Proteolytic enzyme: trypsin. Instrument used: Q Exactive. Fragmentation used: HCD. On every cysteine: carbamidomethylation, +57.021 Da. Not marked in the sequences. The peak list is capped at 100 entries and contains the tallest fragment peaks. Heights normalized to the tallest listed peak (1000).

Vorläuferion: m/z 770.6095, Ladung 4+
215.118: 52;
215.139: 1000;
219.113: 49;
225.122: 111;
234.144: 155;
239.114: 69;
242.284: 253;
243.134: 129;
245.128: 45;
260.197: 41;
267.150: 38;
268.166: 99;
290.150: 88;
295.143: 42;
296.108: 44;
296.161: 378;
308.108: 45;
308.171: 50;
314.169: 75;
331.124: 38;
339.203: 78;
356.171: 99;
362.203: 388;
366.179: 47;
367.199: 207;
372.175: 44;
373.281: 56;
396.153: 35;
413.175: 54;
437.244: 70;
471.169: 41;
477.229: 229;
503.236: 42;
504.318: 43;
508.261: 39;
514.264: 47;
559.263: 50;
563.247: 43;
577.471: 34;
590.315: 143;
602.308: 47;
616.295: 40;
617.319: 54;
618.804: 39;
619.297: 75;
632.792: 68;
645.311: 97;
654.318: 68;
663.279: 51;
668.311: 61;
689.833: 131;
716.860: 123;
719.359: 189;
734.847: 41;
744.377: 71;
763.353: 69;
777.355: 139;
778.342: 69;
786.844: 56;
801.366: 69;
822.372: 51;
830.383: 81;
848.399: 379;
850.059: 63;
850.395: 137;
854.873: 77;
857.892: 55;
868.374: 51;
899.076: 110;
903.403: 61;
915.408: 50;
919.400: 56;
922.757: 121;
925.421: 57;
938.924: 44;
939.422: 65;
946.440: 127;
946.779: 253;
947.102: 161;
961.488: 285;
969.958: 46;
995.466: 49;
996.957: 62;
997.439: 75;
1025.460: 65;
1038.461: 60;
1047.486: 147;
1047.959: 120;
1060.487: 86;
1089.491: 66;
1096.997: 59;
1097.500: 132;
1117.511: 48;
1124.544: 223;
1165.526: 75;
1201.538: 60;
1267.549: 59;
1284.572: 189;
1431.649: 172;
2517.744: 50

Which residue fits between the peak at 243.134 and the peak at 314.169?
Between the peaks lies a gap of 71.035, matching alanine (A), for which the residue mass is 71.037.

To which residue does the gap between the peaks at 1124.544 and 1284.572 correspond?
A residue mass of 160.031, that of cysteine (C) with carbamidomethylation, matches the observed gap of 160.028.

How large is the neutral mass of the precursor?
The neutral mass is 3078.409 Da, from (m/z − 1.00728) × 4.

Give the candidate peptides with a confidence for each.
- EIAAFFAHVTHETGHFCYIEEIDGASK	99%

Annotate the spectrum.
a2 (215.139) | y4 (362.203) | y8 (848.399) | b3-H2O (296.161) | y9 (961.488) | y25^3 isotope (946.779) | y5 (477.229) | y10 (1124.544) | b4-H2O (367.199) | y7 (719.359) | y11 (1284.572) | y12 (1431.649) | y2 (234.144) | y6 (590.315) | y20^3 (777.355) | y22^3 isotope (850.395) | y19^2 isotope (1097.500) | b2 (243.134) | y25^3 (946.440) | y24^3 (922.757) | b2-H2O (225.122) | y23^3 (899.076) | FAH internal (356.171) | AAF internal (290.150) | y8-H2O (830.383) | y15-H2O^2 (854.873) | b3 (314.169) | y20^2 (1165.526) | y5^2 (239.114) | y22^3 (850.059) | y18-H2O^2 (1038.461) | y11-NH3 (1267.549) | y19^2 (1096.997) | y16-H2O^2 (919.400) | AHV internal (308.171) | AF internal (219.113) | b5-H2O (514.264) | AFF internal (366.179) | FC internal (308.108) | IEE internal (372.175) | FFAH internal (503.236) | FF internal (295.143) | FCY internal (471.169) | FF-CO internal (267.150) | DGAS internal (331.124)

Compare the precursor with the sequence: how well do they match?
The theoretical m/z is 770.6118, which gives an error of -3.0 ppm.

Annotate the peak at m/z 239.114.
The annotation at m/z 239.114 is y5^2, which stands for the last 5 residues (DGASK), charge 2+.